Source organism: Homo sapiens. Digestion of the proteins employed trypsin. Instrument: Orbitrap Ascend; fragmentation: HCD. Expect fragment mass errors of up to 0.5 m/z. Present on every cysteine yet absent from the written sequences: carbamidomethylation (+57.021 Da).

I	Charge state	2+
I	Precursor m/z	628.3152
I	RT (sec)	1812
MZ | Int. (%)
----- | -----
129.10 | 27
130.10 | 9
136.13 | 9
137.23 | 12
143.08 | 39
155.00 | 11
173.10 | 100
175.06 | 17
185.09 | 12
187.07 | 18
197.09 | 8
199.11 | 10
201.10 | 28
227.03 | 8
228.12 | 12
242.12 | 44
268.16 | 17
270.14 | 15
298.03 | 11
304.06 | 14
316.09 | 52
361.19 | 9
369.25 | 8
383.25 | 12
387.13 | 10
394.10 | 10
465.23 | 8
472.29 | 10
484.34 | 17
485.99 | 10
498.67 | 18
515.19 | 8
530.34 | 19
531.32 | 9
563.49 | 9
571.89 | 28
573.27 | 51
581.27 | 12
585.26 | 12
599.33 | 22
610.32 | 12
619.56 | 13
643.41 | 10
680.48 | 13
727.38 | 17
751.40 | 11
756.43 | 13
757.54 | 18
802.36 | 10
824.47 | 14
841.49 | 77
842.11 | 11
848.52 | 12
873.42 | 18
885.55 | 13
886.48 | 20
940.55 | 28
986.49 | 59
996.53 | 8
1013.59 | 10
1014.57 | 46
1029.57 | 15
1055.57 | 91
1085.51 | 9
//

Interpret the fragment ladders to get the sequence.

With a charge of 2+, the precursor at m/z 628.3152 amounts to 1254.616 Da as a neutral molecule.

y ions in order from the C-terminus, measured from water plus a proton (19.018):
y? 155.00: +135.98 = unidentified residues
y? 268.16: +113.16 = L/I
y? 484.34: +216.18 = a gap that may be D + T, or E + S (this step gives no order)
y? 599.33: +114.99 = D
y? 727.38: +128.05 = K/Q
y? 841.49: +114.11 = N
y? 940.55: +99.06 = V
y? 1055.57: +115.02 = D
Remainder from the last y ion to MH+: 200.05 = a gap that may be A + E, or L/I + S, or T + V (this step gives no order)

b series (read from the N-terminus; start 1.007, a proton):
b2 201.10: +200.09 = a gap that may be A + E, or L/I + S, or T + V (this step gives no order)
b3 316.09: +114.99 = D

So far the sequence reads [200.09]DVN(K/Q)D[216.18]L[135.98], with masses in place of the unread parts. L stands for leucine or isoleucine, which have the same mass.

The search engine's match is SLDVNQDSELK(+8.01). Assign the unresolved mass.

SL weighs 200.116, for the gap of 200.09.
SE weighs 216.075, for the gap of 216.18.
K(+8.01) weighs 136.109, for the gap of 135.98.
Peptide mass: 1254.618 Da (calculated).

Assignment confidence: confident
Ions assigned:
y1-H2O: 137.23
y1: 155.00
a2: 173.10
b2: 201.10
y2: 268.16
b3: 316.09
y4: 484.34
y5: 599.33
prec-H2O++: 619.56
y6: 727.38
y7: 841.49
y8: 940.55
y9: 1055.57